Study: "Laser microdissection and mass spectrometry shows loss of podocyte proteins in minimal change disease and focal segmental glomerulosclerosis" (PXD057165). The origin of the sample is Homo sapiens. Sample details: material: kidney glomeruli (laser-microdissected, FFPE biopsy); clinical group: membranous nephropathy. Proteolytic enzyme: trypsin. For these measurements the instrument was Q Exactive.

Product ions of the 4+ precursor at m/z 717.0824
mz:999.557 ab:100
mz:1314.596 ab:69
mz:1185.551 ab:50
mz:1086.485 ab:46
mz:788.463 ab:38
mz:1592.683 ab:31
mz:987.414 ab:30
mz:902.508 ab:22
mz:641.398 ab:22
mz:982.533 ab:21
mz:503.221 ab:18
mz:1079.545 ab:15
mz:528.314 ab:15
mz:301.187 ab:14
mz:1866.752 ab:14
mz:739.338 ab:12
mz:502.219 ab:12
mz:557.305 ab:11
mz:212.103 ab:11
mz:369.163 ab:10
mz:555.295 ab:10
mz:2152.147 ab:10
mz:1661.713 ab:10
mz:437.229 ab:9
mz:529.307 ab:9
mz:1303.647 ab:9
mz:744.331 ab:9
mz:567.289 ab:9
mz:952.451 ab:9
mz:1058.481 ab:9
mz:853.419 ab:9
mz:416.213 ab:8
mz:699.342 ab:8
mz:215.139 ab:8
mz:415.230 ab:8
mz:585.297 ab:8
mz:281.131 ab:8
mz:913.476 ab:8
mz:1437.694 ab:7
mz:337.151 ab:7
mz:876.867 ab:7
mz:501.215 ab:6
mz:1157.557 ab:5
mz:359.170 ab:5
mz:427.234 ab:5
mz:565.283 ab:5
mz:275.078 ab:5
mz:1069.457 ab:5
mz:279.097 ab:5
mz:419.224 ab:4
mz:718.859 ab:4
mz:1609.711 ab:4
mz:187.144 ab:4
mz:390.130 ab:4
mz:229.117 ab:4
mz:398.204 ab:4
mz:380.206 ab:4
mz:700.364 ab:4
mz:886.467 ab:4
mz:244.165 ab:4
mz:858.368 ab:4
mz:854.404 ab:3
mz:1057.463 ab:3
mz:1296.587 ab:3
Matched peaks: internal NP (212.10), internal EV (229.12), y2 (244.17), internal C(+57.02)N (275.08), internal YD (279.10), y3 (301.19), internal PNF (359.17), y4-NH3 (398.20), y4 (415.23), y5 (528.31), y10^2 (557.31), y6 (641.40), b12^2 (739.34), b6 (744.33), y7 (788.46), b7 (858.37), b14^2 (876.87), y8 (902.51), y9-NH3 (982.53), b8 (987.41), y9 (999.56), b9-NH3 (1069.46), b9 (1086.49), a10 (1157.56), b10 (1185.55), b11-H2O (1296.59), b11 (1314.60), b13 (1592.68), b15 (1866.75)
Top hit: KEEYGHNEVVEYDC(+57.02)NPNFIINGPK 0.99
Molecular formula: C126H185N33O42S
Precursor error: -2.5 ppm
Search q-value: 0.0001
Protein's organism: Homo sapiens
Order not fixed by the main ion series: K1-H6, P23-K24